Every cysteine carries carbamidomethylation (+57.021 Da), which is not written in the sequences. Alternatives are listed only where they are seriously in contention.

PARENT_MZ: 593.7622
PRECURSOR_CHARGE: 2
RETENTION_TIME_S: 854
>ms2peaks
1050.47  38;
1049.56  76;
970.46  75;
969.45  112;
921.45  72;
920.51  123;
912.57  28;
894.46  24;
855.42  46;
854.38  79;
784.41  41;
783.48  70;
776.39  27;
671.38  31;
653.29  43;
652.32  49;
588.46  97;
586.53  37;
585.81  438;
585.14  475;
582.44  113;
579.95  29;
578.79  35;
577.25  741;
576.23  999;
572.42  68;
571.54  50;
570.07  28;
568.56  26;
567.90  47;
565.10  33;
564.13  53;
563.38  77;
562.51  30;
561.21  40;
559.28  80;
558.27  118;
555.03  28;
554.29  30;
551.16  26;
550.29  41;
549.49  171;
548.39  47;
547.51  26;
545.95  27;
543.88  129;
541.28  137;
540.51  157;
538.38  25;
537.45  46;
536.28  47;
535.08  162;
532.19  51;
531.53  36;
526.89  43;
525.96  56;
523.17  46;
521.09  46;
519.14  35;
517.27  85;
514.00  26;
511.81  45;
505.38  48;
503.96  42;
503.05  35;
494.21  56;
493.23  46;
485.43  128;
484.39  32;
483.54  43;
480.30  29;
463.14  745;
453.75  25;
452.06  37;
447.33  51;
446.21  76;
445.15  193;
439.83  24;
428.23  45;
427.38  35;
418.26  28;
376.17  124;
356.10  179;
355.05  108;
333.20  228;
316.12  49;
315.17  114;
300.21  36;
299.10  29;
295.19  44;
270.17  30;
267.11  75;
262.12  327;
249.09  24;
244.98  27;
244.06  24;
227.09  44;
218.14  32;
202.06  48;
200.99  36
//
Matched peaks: 218.14 -> y2, 249.09 -> b2-H2O, 262.12 -> b5^2, 267.11 -> b2, 315.17 -> y3-H2O, 333.20 -> y3, 485.43 -> b9^2, 505.38 -> b5-H2O, 517.27 -> y5-H2O, 523.17 -> b5, 535.08 -> y5, 549.49 -> b10^2, 585.14 -> prec-H2O^2, 652.32 -> b6, 783.48 -> b7, 784.41 -> b7+i, 854.38 -> b8, 855.42 -> b8+i, 920.51 -> y9, 921.45 -> y9+i, 969.45 -> b9, 970.46 -> b9+i, 1049.56 -> y10, 1050.47 -> y10+i
Best candidate: HEGKAEMADQA
Chance of being right: 99%
PTMs: none | Formula: C47H75N15O19S | Theoretical neutral mass: 1185.5084 Da | Error: +1.2 ppm | Explained intensity: 29% | Backbone bonds with an ion: 8 of 10 | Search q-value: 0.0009 | Termini: one end was not made by the enzyme | Residues the ladder does not order: G3-A5

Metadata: Species: Homo sapiens. Proteins were subjected to digestion with chymotrypsin. Ions fragmented via CID. Fragment tolerance: 0.5 m/z.